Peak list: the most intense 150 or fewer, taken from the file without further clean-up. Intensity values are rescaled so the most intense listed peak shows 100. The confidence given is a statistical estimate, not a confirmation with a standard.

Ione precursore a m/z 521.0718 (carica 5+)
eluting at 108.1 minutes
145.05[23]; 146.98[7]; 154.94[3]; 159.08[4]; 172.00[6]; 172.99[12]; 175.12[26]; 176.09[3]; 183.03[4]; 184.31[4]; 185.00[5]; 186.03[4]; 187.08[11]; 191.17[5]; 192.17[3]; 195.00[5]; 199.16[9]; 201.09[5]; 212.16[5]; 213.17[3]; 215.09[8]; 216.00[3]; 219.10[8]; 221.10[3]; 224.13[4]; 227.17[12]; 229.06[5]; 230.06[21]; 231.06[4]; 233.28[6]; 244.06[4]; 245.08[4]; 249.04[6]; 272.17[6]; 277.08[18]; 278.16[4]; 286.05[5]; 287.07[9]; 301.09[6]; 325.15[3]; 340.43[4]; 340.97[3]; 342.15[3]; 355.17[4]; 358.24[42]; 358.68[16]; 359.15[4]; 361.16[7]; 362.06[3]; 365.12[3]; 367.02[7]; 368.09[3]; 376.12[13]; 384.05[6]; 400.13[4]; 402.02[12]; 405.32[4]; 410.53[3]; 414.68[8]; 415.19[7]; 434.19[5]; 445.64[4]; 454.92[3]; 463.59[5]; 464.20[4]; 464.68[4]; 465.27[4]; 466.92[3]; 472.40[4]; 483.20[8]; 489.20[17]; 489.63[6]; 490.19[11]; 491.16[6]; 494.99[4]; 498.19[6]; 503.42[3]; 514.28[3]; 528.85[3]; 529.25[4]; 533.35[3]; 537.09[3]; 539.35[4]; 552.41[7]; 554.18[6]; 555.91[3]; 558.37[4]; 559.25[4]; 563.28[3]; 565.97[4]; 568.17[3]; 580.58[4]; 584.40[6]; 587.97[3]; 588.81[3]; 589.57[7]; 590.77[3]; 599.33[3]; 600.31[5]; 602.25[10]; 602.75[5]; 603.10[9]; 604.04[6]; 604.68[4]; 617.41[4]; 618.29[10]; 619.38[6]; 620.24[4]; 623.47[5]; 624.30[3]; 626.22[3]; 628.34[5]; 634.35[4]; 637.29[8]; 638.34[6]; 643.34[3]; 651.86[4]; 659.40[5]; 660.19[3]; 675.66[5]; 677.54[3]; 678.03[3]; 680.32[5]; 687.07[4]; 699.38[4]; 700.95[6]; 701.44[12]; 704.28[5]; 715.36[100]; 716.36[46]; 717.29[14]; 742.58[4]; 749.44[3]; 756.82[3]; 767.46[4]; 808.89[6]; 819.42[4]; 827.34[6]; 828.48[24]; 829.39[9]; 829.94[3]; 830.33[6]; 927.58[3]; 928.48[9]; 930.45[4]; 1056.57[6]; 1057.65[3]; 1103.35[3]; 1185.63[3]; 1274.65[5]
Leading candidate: DGGGDVAFVKHTTIFEVLPEKADR
Probability correct: 0.99
Mods: none | Chemical formula: C116H181N31O37 | Precursor mass error: -0.3 ppm | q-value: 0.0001 | Observed mass: 2600.323 Da | Stretches of unproven order: D1-G2, V6-I14, V17-L18, A22-D23
Fragment assignments:
ion	m/z
a2	145.05
b2	172.99
y1	175.12
b3	230.06
b4	287.07
y6^2+	358.24
y3	361.16
b5	402.02
b6-H2O	483.20
y4	489.20
y5-H2O	600.31
y10^2+	602.25
y5	618.29
y6	715.36
y6 iso1	716.36
y7 or y14^2+	828.48
y8	927.58
b10-H2O	928.48
y9	1056.57
y9 iso1	1057.65
y10-H2O	1185.63

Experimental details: Source organism: Mus musculus. Enzymatic digestion was performed using trypsin. Low-resolution MS/MS; allow 0.5 m/z on fragment masses.